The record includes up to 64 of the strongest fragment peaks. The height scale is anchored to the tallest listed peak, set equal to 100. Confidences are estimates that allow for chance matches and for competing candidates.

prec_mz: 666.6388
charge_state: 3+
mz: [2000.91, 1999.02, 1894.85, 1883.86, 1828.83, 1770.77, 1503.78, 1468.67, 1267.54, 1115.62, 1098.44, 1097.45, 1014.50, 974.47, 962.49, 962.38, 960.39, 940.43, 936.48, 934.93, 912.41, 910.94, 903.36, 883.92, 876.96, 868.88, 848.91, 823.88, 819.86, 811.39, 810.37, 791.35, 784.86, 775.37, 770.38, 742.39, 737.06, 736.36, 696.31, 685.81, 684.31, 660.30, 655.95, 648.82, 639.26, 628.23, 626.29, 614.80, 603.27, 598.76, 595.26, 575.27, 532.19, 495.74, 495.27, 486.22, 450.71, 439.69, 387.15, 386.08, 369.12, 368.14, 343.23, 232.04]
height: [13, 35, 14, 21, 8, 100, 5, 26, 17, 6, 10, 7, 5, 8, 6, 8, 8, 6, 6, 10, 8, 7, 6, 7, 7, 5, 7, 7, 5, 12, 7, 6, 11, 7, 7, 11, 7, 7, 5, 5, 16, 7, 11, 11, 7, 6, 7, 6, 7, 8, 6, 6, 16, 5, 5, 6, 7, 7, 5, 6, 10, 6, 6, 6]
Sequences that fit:
1) NLDSTTVAVHGEEIYC[Cysteinyl]K - 90%
Elemental formula: C83H132N22O31S2
Monoisotopic mass: 1996.8870 Da
Matched intensity: 32%
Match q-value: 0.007
Residues whose order the peaks leave open: D3-S4, T5-V7, E12-I14, C16-K17
Peak annotations:
mz,ion
369.12,y2
532.19,y3
903.36,y6
960.39,y7
1097.45,y8
598.76,y9(2+)
1267.54,y10
784.86,y13(2+)
1770.77,y15
1883.86,y16
819.86,y14-NH3(2+)

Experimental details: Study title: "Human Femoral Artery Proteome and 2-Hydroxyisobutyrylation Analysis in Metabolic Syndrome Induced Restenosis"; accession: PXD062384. Species sampled: Homo sapiens. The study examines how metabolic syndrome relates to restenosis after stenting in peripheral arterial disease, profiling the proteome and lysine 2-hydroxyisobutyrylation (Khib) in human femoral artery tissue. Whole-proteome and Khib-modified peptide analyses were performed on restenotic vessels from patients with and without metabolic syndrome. The protease here was trypsin. Measurements were performed with timsTOF Pro as the instrument. Peaks come from MaxQuant's processed lists, in which most multiply charged fragments are given as 1+.